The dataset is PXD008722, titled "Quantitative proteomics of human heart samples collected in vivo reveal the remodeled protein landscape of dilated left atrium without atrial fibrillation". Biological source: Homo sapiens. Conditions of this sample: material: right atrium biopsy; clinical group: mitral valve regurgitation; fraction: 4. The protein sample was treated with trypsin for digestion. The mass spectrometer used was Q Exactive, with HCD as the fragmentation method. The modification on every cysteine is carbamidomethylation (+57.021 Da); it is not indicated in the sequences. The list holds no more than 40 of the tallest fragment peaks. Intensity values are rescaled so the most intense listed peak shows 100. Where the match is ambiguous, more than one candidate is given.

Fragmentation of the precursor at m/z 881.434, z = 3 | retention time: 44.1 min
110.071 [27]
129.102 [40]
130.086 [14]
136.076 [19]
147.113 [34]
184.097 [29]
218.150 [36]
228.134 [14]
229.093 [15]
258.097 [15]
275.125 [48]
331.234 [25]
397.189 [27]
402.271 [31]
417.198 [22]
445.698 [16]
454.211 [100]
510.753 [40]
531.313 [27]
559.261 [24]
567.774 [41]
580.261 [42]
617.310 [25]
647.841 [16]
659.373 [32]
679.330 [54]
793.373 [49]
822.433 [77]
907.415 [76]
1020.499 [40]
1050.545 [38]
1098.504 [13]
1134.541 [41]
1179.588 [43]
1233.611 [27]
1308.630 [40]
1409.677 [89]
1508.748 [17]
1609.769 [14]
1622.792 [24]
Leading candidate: HHAAYVNNLNVTEEK(+100.02)YQEALAK
ID confidence: 90%
Modified residues: succinylation on K15; Formula: C116H176N32O39; Intensity explained: 94%; Bonds covered: 19 of 21; Protein: Superoxide dismutase [Mn], mitochondrial (SOD2, P04179); Residues: 54-75; Organism: Homo sapiens; Observed mass: 2641.280 Da; Order not fixed by the main ion series: none
Assignments: 454.211 b8^2 | 1409.677 y11 | 822.433 y7 | 907.415 b8 | 679.330 b6 | 793.373 b7 | 275.125 b2 | 1179.588 y9 | 580.261 b5 | 1134.541 b10 | 567.774 b10^2 | 1020.499 b9 | 129.102 y1-18 | 510.753 b9^2 | 1308.630 y10 | 1050.545 y8 | 218.150 y2 | 147.113 y1 | 659.373 y6 | 402.271 y4 | 531.313 y5 | 110.071 immonium H | 1233.611 b11 | 397.189 b7^2 | 617.310 b11^2 | 331.234 y3 | 1622.792 y13 | 559.261 b10-17^2 | 417.198 b4 | 136.076 immonium Y | 1508.748 y12 | 445.698 b8-17^2 | 229.093 internal NN | 130.086 y1-17 | 228.134 internal NL